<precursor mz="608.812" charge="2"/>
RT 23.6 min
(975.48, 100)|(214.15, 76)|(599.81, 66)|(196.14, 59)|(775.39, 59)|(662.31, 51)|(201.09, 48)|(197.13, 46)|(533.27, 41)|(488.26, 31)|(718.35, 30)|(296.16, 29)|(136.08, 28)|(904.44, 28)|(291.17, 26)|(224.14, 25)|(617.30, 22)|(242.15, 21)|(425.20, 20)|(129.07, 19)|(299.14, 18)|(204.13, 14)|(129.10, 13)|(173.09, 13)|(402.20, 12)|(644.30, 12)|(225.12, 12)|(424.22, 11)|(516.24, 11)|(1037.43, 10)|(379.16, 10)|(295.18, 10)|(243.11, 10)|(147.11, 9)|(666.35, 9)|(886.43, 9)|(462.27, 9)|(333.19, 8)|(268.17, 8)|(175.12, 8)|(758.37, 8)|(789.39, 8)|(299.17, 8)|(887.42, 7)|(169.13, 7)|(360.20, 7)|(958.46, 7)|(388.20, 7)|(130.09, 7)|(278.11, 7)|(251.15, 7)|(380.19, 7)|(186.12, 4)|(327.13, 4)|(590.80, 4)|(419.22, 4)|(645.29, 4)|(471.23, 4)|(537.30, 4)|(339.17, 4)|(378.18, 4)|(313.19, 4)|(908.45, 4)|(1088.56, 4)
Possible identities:
1. QIAELENQSGK, 0.99
PTMs: none
Elemental formula: C50H85N15O20
Monoisotopic mass: 1215.6095 Da
Explained intensity: 68%
Backbone bonds with an ion: 10 of 10
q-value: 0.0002
Order taken from the database: none
Assigned peaks: 129.10: y1-H2O; 130.09: y1-NH3; 147.11: y1; 173.09: int. AE-CO; 186.12: y2-H2O; 201.09: int. AE; 204.13: y2; 214.15: a2; 224.14: b2-H2O; 225.12: b2-NH3; 242.15: b2; 243.11: int. NQ; 291.17: y3; 295.18: b3-H2O; 296.16: b3-NH3; 313.19: b3; 388.20: y7++; 402.20: y4-NH3; 419.22: y4; 424.22: b4-H2O; 425.20: b4-NH3; 516.24: y5-NH3; 533.27: y5; 537.30: b5-H2O; 599.81: p-H2O++; 644.30: y6-H2O; 645.29: y6-NH3; 662.31: y6; 666.35: b6-H2O; 758.37: y7-NH3; 775.39: y7; 886.43: y8-H2O; 887.42: y8-NH3; 904.44: y8; 908.45: b8-H2O; 958.46: y9-NH3; 975.48: y9; 1088.56: y10
Looks chimeric with: YYIHSDEEATEQNAR [z=3] - 175.12: y1; 327.13: b2; 360.20: y3; 488.26: y4; 617.30: y5; 718.35: y6; 789.39: y7; 1037.43: b8

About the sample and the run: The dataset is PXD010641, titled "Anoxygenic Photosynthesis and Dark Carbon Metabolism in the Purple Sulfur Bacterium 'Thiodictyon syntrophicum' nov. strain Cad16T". The sample was taken from Candidatus Thiodictyon syntrophicum str. Cad16. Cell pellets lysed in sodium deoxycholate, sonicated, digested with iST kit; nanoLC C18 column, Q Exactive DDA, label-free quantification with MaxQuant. Conditions of this sample: strain: Cad16T; genome: GCA_002813775.1; material: cells from in situ dialysis bag culture; medium: autotrophic Pfennig's medium II; setting: Lake Cadagno chemocline, in situ. enzyme=trypsin. Instrument used: Q Exactive. Fragmentation used: HCD.